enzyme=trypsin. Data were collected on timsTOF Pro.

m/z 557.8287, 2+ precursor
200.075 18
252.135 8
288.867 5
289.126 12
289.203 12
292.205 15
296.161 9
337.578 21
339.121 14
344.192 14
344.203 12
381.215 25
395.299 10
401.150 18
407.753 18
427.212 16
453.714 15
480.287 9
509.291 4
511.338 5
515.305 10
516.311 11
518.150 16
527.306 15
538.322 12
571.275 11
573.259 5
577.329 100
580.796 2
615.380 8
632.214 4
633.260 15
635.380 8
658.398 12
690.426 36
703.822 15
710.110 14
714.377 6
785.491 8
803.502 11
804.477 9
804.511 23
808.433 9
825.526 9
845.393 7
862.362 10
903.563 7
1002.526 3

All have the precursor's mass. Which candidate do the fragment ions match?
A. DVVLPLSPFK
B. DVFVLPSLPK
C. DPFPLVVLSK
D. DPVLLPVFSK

DPVLLPVFSK, candidate D.

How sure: 99%
Identified fragments: 381.215 y3, 480.287 y4, 577.329 y5, 690.426 y6, 803.502 y7, 538.322 b5, 635.380 b6, 785.491 y7-H2O